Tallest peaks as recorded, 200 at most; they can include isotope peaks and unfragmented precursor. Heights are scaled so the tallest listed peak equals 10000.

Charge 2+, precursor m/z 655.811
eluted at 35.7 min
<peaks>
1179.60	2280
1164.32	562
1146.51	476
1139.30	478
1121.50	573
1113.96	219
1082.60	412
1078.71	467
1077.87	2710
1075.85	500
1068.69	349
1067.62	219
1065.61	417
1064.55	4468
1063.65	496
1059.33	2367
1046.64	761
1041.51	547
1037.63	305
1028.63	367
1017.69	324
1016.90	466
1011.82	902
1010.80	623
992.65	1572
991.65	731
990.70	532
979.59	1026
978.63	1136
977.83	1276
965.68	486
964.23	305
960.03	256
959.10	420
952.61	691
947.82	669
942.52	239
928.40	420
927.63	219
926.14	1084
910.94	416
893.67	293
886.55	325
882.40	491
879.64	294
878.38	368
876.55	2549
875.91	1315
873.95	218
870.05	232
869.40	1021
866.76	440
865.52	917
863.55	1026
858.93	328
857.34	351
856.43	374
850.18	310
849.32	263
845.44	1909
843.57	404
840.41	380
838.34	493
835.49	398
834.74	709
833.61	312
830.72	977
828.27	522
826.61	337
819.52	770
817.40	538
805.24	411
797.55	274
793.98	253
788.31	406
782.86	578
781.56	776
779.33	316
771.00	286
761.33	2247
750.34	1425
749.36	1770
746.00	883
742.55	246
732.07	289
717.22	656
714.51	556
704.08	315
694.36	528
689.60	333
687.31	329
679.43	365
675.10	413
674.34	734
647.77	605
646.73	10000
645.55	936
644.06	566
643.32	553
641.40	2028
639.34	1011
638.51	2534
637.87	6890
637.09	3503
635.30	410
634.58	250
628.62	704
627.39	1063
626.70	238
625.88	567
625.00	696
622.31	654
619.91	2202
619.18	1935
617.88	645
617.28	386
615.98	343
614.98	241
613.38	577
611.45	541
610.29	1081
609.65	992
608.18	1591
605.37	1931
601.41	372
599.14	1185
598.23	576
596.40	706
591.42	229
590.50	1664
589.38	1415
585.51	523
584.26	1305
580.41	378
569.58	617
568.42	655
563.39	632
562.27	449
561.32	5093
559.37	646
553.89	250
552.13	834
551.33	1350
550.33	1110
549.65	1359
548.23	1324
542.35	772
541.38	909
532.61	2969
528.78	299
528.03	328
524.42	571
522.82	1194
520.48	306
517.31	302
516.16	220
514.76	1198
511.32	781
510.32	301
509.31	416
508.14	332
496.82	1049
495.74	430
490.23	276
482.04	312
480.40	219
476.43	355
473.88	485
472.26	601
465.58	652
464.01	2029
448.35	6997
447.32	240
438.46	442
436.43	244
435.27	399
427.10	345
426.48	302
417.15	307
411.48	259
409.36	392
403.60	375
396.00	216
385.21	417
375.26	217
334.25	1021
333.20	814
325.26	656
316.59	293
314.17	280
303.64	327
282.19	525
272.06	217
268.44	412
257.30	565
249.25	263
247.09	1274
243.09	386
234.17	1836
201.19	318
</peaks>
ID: MDSTDSIIDVSK
Certainty: very high, 99%
Other candidates: nothing close
Mods: none | Molecular formula: C53H91N13O23S | Calculated mass: 1309.6071 Da | Explained intensity: 30% | Bond coverage: 10 of 11 | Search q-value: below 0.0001 | Observed mass: 1309.607 Da | Stretches of unproven order: S11-K12
Peak assignments:
234.17	y2
333.20	y3
448.35	y4
561.32	y5
761.33	y7
876.55	y8
1064.55	y10
1179.60	y11
590.50	y11(2+)
247.09	b2
334.25	b3
435.27	b4
550.33	b5
637.09	b6
863.55	b8
417.15	b4-H2O
619.18	b6-H2O
845.44	b8-H2O
1146.51	b11-H2O
646.73	precursor-H2O(2+)
562.27	y5 M+1
1065.61	y10 M+1

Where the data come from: Material from Verticillium longisporum was analysed. Experimental condition: strain: Vl43; material: culture supernatant (exoproteome); medium: simulated xylem medium; time: 4 days in test medium after 4 days pre-culture. Digest: trypsin. Acquisition details: instrument LTQ Orbitrap Velos, fragmentation CID. The fragment scans are low resolution (about ±0.5 m/z).